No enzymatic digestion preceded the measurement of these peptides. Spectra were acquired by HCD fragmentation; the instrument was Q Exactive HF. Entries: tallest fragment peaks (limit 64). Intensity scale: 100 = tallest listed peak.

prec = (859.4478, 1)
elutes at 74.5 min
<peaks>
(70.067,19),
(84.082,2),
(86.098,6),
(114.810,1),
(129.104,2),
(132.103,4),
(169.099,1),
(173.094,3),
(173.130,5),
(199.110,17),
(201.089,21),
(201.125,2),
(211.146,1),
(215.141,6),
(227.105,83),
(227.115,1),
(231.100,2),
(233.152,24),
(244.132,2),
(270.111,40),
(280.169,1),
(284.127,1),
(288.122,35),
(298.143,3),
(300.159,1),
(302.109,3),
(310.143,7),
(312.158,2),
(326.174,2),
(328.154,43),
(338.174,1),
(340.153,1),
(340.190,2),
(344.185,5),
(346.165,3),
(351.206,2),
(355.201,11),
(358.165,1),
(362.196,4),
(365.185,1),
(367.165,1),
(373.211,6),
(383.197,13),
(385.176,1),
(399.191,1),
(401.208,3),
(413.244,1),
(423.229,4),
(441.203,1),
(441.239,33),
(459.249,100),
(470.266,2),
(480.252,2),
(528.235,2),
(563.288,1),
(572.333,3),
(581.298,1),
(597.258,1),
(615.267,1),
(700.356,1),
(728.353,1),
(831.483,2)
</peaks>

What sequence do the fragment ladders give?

A neutral mass of 858.441 Da follows from the precursor at m/z 859.4478 with charge 1+.

y fragments, read from the C-terminus, starting with one water and one proton (19.018):
y1 132.103: +113.085 = L/I
y2 233.152: +101.049 = T
y3 362.196: +129.044 = E
y4 459.249: +97.053 = P
y5 572.333: +113.084 = L/I
The last y ion falls 287.11 short of MH+, which corresponds to possibly T + W

For the b series, read from the N-terminus and start from a proton (1.007):
b2 201.089: +200.082 = possibly A + E, or C + P
b3 288.122: +87.033 = S
b4 401.208: +113.086 = L/I
b 728.353: +327.145 = a gap, not read here
What is left from the last b ion to MH+ less water: 113.08 = L/I

So far the sequence reads (200.082 Da)SLPETL, with masses in place of the unread parts. Any L could be I.

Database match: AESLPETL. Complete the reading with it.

200.082 Da is AE, whose residues add up to 200.080.
The whole peptide comes to 858.433 Da, against 858.441 measured.

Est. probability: 0.99
Assigned peaks:
imm. P	70.067
imm. L/I	86.098
y1	132.103
a2	173.094
int. SL-CO	173.130
int. PE-CO	199.110
b2	201.089
int. SL	201.125
int. LP	211.146
y2-H2O	215.141
int. PE	227.105
int. ET	231.100
y2	233.152
b3	288.122
int. PET-H2O	310.143
int. PET	328.154
int. LPE	340.190
y3-H2O	344.185
y3	362.196
a4	373.211
b4-H2O	383.197
b4	401.208
y4-H2O	441.239
y4	459.249
b5-H2O	480.252
y5	572.333
a7	700.356
b7	728.353